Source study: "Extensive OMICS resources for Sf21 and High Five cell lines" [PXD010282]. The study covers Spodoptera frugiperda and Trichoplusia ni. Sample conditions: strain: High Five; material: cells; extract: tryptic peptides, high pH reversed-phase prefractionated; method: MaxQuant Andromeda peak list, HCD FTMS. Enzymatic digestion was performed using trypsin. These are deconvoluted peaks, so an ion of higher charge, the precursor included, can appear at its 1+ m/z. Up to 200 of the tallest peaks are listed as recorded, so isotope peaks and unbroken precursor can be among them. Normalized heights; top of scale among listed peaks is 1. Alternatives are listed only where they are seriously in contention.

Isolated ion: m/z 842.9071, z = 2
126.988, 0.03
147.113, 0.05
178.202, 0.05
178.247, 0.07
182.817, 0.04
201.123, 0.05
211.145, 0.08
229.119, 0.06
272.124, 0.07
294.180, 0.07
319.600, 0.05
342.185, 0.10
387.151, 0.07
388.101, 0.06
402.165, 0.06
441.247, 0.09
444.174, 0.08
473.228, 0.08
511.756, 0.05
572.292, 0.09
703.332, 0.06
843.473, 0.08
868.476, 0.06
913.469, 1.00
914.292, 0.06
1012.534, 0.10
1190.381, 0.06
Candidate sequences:
1) (+43.01)-DIDGTQVPIMMFFK	0.85
2) something else	0.15
Monoisotopic mass: 1683.8001 Da
Explained intensity: 77%
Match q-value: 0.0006
Fragment assignments: 147.113 (y1); 201.123 (internal ID-CO); 211.145 (internal PI); 229.119 (internal ID); 272.124 (b2); 294.180 (y2); 342.185 (internal PIM); 387.151 (b3); 402.165 (internal DGTQ); 441.247 (y3); 444.174 (b4); 473.228 (internal PIMM); 572.292 (y4); 703.332 (y5); 913.469 (y7); 1012.534 (y8)